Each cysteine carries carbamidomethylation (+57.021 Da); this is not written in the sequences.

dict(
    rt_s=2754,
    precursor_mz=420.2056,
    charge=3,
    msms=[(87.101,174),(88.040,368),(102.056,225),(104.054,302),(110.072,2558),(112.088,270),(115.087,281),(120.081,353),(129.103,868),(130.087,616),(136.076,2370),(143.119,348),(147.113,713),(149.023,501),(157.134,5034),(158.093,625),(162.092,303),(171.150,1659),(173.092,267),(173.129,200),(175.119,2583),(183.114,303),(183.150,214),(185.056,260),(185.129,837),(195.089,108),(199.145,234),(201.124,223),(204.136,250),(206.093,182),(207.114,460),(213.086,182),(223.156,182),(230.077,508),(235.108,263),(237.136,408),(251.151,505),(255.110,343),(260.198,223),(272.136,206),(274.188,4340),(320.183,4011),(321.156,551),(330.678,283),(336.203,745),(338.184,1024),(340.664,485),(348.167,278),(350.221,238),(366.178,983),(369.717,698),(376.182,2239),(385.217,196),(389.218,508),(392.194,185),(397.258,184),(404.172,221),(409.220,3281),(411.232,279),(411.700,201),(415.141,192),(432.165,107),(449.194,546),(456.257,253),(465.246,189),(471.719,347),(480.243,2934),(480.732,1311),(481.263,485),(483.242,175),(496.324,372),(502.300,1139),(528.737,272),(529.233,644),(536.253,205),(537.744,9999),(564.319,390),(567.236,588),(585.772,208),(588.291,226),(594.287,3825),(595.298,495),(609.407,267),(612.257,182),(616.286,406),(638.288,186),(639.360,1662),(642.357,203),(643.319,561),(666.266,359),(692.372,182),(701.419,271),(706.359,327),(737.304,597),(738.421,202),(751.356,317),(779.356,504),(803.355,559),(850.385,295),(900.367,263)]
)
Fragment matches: y1 175.119 | y2 338.184 | y3 409.220 | y5 643.319 | y6 803.355 | y8++ 537.744 | y9++ 594.287 | b2 185.129 | b4 456.257 | b5 616.286 | b6 779.356 | b7 850.385 | y1-NH3 158.093 | y2-NH3 321.156 | y3-NH3 392.194 | y7-NH3++ 471.719 | y8-H2O++ 528.737 | y8-NH3++ 529.233 | y9-NH3++ 585.772 | a2 157.134 | a5 588.291 | a6 751.356 | int YA-CO 207.114 | int YA 235.108 | int DR 272.136 | int LDR 385.217 | int DRC 432.165 | imm(D) 88.040 | imm(R-NH3) 112.088 | imm(Y) 136.076
Interpretation: ALDRCYAAYR
Est. probability: 99%
PTMs: only the fixed ones; Calculated monoisotopic mass: 1257.5924 Da; Explained intensity: 46%; Cleavages seen: 8 of 9; Species: Mus musculus; Precursor neutral mass: 1257.595 Da; Order taken from the database: D3-R4

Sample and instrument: In terms of species, the sample is from Mus musculus. Digested with trypsin. Acquisition details: instrument Q Exactive, fragmentation HCD.